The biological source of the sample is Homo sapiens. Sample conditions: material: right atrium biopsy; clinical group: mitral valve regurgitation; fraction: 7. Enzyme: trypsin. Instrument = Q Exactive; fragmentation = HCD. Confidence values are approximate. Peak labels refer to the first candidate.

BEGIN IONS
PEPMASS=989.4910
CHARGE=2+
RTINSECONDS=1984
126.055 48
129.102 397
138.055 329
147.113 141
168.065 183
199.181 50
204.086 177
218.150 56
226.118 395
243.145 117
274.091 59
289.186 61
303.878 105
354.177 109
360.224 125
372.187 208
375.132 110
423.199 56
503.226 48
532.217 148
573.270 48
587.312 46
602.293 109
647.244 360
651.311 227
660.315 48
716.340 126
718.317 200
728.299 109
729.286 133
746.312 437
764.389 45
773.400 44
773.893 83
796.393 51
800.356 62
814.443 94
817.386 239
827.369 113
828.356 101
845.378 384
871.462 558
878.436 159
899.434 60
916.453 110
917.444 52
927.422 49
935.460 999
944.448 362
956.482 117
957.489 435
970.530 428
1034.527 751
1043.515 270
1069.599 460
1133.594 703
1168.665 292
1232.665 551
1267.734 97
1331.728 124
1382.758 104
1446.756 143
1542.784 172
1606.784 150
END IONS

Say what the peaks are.
147.113,y1 +K
218.150,y2 +A
289.186,y3 +A
360.224,y4 +A
651.311,y7 +SGM[+15.9949]
764.389,y8 +I
878.436,y10 +GG
935.460,y11 +G
1034.527,y12 +V
1133.594,y13 +V
1232.665,y14 +V
1331.728,y15 +V
1446.756,y16 +D
1606.784,y17 +C[+57.0215]
372.187,b3 +[+42.0106]-SNK
532.217,b4 +C[+57.0215]
647.244,b5 +D
746.312,b6 +V
845.378,b7 +V
944.448,b8 +V
1043.515,b9 +V
129.102,y1-H2O
587.312,y7-CH4SO
814.443,y10-CH4SO
871.462,y11-CH4SO
917.444,y11-H2O
970.530,y12-CH4SO
1069.599,y13-CH4SO
1168.665,y14-CH4SO
1267.734,y15-CH4SO
1382.758,y16-CH4SO
1542.784,y17-CH4SO
354.177,b3-H2O
728.299,b6-H2O
729.286,b6-NH3
827.369,b7-H2O
828.356,b7-NH3
927.422,b8-NH3
718.317,a6
817.386,a7
916.453,a8
957.489,p-CH4SO²⁺
243.145,NK internal
375.132,C[+57.0215]DV internal
503.226,KC[+57.0215]DV internal

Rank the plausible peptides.
- [+42.0106]-SNKC[+57.0215]DVVVVGGGISGM[+15.9949]AAAK	99%

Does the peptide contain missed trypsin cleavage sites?
Missed sites: 1, after K3.